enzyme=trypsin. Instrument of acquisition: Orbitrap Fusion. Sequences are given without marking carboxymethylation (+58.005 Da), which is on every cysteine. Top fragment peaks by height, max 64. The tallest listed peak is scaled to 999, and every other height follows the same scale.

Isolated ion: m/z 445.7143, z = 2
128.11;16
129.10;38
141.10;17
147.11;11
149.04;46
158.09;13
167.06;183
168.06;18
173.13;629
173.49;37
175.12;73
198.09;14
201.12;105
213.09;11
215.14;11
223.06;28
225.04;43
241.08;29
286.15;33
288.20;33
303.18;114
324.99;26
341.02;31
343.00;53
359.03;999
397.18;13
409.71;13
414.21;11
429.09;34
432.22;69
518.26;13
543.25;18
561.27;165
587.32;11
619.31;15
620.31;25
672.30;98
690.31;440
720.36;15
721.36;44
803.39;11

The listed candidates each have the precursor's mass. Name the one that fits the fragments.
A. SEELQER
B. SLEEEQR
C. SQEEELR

Option B, SLEEEQR.

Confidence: 99%
Assignments:
158.09,y1-NH3
173.13,a2
175.12,y1
201.12,b2
286.15,y2-NH3
303.18,y2
414.21,y3-H2O
432.22,y3
543.25,y4-H2O
561.27,y4
672.30,y5-H2O
690.31,y5
803.39,y6